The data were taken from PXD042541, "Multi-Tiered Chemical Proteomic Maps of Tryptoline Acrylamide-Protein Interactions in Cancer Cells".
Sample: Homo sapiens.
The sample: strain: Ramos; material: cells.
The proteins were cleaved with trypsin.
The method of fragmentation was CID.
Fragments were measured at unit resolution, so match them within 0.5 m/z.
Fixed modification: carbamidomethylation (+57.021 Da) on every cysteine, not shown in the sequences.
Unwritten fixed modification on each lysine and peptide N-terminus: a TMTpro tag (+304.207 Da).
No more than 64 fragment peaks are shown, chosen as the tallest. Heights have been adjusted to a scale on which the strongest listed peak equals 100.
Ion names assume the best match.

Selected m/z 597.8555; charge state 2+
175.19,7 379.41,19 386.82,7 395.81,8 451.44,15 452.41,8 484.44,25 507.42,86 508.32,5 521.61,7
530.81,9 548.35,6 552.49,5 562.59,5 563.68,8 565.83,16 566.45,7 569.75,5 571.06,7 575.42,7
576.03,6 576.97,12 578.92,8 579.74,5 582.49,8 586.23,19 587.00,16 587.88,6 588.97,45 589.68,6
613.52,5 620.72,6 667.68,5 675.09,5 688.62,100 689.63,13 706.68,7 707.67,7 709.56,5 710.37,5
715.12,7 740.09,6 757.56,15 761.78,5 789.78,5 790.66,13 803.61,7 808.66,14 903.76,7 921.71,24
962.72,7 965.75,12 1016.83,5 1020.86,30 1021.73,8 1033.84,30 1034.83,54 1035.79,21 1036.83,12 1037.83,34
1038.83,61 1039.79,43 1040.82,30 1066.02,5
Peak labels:
- y1, 175.19
- y5, 575.42
- y6, 688.62
- y7, 803.61
- b2, 507.42
- b4, 707.67
- b5, 808.66
- b6, 921.71
- b7, 1020.86
- b5-H2O, 790.66
- b6-H2O, 903.76
- precursor-H2O++, 588.97
- b2 M+1, 508.32
- y6 M+1, 689.63
- b7 M+1, 1021.73
Likeliest peptide: SDLSTLVR (prob. 99%)
Molecular formula: C45[13C]7H92N12[15N]2O17
Explained intensity: 37%
Backbone bonds with an ion: 7 of 7
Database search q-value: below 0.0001
Protein: S-phase kinase-associated protein 2 (SKP2, Q13309)
Location: 300-307
Taxon: Homo sapiens
Measured neutral mass: 1193.696 Da